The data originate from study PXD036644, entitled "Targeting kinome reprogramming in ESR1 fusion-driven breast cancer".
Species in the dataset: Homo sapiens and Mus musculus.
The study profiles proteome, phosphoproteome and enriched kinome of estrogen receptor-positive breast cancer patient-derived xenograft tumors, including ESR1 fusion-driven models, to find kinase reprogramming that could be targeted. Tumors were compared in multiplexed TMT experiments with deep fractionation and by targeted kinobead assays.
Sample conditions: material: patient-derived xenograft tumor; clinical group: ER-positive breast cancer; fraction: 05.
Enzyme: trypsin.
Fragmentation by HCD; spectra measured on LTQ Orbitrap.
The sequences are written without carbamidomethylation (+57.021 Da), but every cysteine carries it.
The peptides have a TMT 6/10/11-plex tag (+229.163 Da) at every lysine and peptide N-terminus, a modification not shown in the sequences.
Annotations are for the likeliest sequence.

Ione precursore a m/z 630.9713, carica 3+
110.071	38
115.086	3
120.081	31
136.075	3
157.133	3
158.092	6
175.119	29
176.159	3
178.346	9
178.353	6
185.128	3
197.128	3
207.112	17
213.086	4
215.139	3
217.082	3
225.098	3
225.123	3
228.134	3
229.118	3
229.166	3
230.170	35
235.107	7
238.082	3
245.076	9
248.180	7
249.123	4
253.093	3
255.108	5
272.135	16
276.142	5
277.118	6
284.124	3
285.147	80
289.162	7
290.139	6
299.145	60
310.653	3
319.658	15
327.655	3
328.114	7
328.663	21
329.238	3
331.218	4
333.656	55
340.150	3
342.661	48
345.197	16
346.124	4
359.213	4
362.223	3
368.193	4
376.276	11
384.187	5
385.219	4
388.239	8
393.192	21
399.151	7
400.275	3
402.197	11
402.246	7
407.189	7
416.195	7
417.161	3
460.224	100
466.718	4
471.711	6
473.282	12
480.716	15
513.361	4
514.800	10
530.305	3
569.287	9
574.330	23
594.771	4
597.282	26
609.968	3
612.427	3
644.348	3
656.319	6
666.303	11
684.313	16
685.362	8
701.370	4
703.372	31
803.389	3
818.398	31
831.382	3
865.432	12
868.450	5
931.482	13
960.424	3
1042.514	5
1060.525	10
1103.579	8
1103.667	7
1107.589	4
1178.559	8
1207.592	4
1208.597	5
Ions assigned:
  175.119 y1+ +R
  289.162 y2+ +N
  402.246 y3+ +L
  473.282 y4+ +A
  574.330 y5+ +T
  703.372 y6+ +E
  818.398 y7+ +D
  931.482 y8+ +L
  1060.525 y9+ +E
  1207.592 y10+ +F
  345.197 b1+ +D
  460.224 b2+ +D
  597.282 b3+ +H
  299.145 b3++
  684.313 b4+ +S
  342.661 b4++
  831.382 b5+ +F
  416.195 b5++
  960.424 b6+ +E
  480.716 b6++
  594.771 b8++ +LD
  158.092 y1-NH3+
  272.135 y2-NH3+
  385.219 y3-NH3+
  685.362 y6-H2O+
  1042.514 y9-H2O+
  290.139 b3-H2O++
  666.303 b4-H2O+
  333.656 b4-H2O++
  407.189 b5-H2O++
  471.711 b6-H2O++
  569.287 a3+
  656.319 a4+
  803.389 a5+
  157.133 internal-AL-CO
  185.128 internal-AL
  207.112 internal-SF-CO
  217.082 internal-DE-CO
  225.098 internal-HS
  228.134 internal-LN
  229.118 internal-LD
  235.107 internal-SF
  245.076 internal-DE
  249.123 internal-FE-CO
  253.093 internal-DH
  277.118 internal-FE
  328.114 internal-DET-H2O
  346.124 internal-DET
  417.161 internal-DETA
  110.071 immonium H
  120.081 immonium F
  230.170 intact tag
  1208.597 y10+ isotope
Best hit: DDHSFELDETALNR
Chance of being right: 99%
Formula: C77[13C]4H124N21[15N]O30; Protein match: Atlastin-1 (ATL1, Q8WXF7); Organism: Homo sapiens; Order taken from the database: none